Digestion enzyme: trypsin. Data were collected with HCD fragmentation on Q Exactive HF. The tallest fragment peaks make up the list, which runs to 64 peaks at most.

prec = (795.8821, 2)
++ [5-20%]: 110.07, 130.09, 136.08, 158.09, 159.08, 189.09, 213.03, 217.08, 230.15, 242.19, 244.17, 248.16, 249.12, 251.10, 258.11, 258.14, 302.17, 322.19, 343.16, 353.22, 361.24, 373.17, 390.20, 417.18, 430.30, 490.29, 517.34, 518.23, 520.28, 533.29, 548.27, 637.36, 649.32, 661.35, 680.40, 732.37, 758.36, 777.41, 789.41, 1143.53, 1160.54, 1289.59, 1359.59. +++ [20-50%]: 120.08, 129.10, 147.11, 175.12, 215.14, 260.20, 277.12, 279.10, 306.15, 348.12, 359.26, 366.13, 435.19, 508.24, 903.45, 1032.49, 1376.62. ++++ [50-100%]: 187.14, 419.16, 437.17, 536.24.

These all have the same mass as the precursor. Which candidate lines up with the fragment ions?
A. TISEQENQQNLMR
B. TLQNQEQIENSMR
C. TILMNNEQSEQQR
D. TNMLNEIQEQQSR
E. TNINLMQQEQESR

Candidate A: TISEQENQQNLMR. Matched b and y ions per candidate: 12 for A, 4 for B, 4 for C, 1 for D and 2 for E.

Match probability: 0.99
Interpreted peaks: y(1)-NH3 at 158.09, y(1) at 175.12, a(2) at 187.14, b(2) at 215.14, b(3) at 302.17, y(2) at 306.15, y(8)-NH3++ at 508.24, y(4) at 533.29, y(5) at 661.35, y(6) at 789.41, y(7) at 903.45, y(8) at 1032.49, y(9)-NH3 at 1143.53, y(9) at 1160.54, y(10) at 1289.59, y(11)-NH3 at 1359.59, y(11) at 1376.62